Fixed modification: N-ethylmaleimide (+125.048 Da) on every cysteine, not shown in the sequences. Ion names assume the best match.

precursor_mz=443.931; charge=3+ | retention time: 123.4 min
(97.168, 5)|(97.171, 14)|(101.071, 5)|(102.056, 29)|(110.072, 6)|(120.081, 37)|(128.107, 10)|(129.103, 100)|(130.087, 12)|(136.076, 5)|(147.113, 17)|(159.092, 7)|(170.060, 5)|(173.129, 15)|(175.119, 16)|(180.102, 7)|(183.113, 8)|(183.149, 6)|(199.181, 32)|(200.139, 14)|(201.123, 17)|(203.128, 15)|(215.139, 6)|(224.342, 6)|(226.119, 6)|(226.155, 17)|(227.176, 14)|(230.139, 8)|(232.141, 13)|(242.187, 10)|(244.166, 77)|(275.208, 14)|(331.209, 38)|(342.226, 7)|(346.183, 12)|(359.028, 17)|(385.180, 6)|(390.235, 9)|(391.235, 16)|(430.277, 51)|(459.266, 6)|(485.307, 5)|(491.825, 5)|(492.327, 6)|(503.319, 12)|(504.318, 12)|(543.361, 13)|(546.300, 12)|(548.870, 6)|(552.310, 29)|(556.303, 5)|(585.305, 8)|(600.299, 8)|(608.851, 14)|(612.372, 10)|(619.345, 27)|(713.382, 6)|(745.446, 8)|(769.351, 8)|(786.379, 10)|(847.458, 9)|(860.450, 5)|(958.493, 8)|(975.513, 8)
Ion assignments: 129.103 -> y1-H2O, 244.166 -> y2, 120.081 -> imm(F), 199.181 -> a2, 102.056 -> imm(E), 552.310 -> y9++, 619.345 -> y5, 147.113 -> y1, 226.155 -> y2-H2O, 391.235 -> y3, 608.851 -> y10++, 227.176 -> b2, 504.318 -> y4, 130.087 -> y1-NH3, 612.372 -> b5, 847.458 -> y7, 958.493 -> y8-NH3, 975.513 -> y8, 101.071 -> imm(Q)
Interpretation: LLKQEVDLFPK 99%
Modified residues: none
Elemental formula: C63H104N14O17
Calculated monoisotopic mass: 1328.7704 Da
Explained intensity: 50%
Bond coverage: 10 of 10
Measured neutral mass: 1328.771 Da
Order not shown by the fragments: none

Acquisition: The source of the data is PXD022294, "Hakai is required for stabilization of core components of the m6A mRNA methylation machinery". The sample was obtained from Drosophila melanogaster. The sample: strain: S2R+; material: cells; genotype: control knockdown (lacZ dsRNA). Proteolysis was carried out with trypsin. For these measurements the instrument was Q Exactive Plus and fragmentation was done by HCD.